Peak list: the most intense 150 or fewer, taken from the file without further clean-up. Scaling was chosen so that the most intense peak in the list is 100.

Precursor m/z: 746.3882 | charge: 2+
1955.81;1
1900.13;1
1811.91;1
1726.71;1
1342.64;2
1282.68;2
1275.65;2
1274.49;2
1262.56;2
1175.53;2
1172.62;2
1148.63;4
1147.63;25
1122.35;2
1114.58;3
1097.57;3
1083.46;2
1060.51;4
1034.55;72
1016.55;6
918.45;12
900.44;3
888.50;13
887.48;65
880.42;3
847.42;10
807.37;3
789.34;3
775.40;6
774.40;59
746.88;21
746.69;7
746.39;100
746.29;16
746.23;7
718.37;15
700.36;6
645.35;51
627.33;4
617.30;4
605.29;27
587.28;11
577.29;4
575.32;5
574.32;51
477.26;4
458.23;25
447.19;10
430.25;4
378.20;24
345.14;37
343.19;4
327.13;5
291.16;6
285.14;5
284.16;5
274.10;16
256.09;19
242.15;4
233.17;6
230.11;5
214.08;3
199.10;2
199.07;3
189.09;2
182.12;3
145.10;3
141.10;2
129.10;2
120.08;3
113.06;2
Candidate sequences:
1. DTGALFLEAPVSGSK [confident]
Precursor error: +0.1 ppm
Matched intensity: 80%
Residues whose order the peaks leave open: D1-G3, P10-V11, G13-K15
Labelled peaks: 291.16 -> y3; 378.20 -> y4; 574.32 -> y6; 645.35 -> y7; 774.40 -> y8; 887.48 -> y9; 1034.55 -> y10; 1147.63 -> y11; 274.10 -> b3; 345.14 -> b4; 458.23 -> b5; 605.29 -> b6; 718.37 -> b7; 847.42 -> b8; 918.45 -> b9; 1114.58 -> b11; 1016.55 -> y10-H2O; 199.07 -> b2-H2O; 256.09 -> b3-H2O; 327.13 -> b4-H2O; 587.28 -> b6-H2O; 700.36 -> b7-H2O; 900.44 -> b9-H2O; 746.39 -> prec++; 230.11 -> internal TGA; 242.15 -> internal GAL; 284.16 -> internal PVS; 120.08 -> F immonium; 575.32 -> y6 M+1; 775.40 -> y8 M+1; 1148.63 -> y11 M+1

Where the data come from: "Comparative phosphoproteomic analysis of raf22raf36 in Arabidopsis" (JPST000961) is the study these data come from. The sample comes from Arabidopsis thaliana. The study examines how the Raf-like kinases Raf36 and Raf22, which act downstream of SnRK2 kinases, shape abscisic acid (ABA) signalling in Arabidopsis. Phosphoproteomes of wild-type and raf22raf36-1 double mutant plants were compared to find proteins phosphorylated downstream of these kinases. The proteins were cleaved with trypsin. The measurements were made on TripleTOF 5600.